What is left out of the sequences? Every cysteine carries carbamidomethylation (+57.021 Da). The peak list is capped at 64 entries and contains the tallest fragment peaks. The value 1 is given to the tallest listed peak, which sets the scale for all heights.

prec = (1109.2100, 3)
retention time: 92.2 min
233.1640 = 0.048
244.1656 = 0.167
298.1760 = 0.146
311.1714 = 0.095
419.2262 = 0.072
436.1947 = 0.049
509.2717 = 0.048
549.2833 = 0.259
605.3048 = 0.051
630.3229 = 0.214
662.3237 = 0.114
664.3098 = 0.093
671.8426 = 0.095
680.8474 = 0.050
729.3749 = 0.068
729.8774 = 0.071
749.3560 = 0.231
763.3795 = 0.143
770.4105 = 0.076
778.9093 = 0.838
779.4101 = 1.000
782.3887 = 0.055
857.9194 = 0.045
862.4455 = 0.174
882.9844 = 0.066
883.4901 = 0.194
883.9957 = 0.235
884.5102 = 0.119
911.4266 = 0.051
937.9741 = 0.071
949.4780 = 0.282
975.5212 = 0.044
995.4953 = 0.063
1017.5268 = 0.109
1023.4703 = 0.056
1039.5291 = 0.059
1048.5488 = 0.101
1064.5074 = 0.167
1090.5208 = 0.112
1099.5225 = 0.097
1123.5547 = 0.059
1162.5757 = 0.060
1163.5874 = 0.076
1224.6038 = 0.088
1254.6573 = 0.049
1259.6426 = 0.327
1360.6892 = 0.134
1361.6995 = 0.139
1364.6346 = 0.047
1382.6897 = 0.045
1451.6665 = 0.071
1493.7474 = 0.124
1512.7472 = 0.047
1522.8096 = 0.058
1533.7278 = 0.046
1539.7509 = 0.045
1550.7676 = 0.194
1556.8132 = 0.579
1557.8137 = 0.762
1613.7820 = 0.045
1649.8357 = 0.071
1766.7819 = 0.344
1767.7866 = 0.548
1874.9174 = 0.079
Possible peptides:
  FLSGTSPHGTNQHSPQVGPTATQAMQEFLTR: 90%
Modifications: none; Theoretical neutral mass: 3324.5946 Da; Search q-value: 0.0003; Taxon: Mus musculus; Residues the ladder does not order: F1-N11, Q12-H13, P15-Q16, P19-A21, A24-R31
Peak identities: 233.1640 (a2), 937.9741 (y17^2), 995.4953 (y8), 1099.5225 (b11), 1123.5547 (y9), 1162.5757 (y21-17^2), 1224.6038 (y10), 1364.6346 (b13), 1451.6665 (b14), 1493.7474 (y13), 1533.7278 (y14-17), 1550.7676 (y14), 1649.8357 (y15), 1874.9174 (y17)

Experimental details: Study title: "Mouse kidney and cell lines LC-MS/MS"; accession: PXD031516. Sample origin: Mus musculus. Sample conditions: genotype: wild type. The proteins underwent trypsin digestion. Ion dissociation was performed by HCD.